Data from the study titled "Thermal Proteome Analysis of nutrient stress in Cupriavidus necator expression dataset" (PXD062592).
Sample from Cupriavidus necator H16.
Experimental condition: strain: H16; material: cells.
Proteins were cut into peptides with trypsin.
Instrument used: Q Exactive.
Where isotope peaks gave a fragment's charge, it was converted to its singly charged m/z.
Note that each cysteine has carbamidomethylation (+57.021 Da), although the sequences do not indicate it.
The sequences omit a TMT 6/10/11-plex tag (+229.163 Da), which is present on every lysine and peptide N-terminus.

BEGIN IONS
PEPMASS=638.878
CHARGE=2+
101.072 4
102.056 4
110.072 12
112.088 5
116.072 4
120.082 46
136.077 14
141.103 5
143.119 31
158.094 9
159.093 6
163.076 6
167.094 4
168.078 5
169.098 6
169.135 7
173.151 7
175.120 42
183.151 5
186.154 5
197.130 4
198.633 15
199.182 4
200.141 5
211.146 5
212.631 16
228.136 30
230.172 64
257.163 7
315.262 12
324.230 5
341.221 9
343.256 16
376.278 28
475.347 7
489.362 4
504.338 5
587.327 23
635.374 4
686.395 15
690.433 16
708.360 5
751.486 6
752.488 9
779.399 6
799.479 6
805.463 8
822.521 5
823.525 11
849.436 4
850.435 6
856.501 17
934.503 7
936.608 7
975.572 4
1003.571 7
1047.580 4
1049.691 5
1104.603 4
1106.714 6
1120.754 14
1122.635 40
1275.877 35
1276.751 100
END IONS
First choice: LEDVIGFVR [99%]
Molecular formula: C56[13C]4H98N13[15N]O16
Calculated mass: 1275.7390 Da
Intensity explained: 49%
Observed mass: 1275.741 Da
Order not fixed by the main ion series: none
Interpreted peaks: 102.056 = immonium E, 112.088 = immonium R-17, 120.082 = immonium F, 158.094 = y1-17, 175.120 = y1, 230.172 = whole tag, 257.163 = y2-17, 315.262 = a1, 343.256 = b1, 587.327 = b3, 686.395 = b4, 690.433 = y6, 799.479 = b5, 805.463 = y7, 856.501 = b6, 934.503 = y8, 975.572 = a7, 1003.571 = b7, 1276.751 = precursor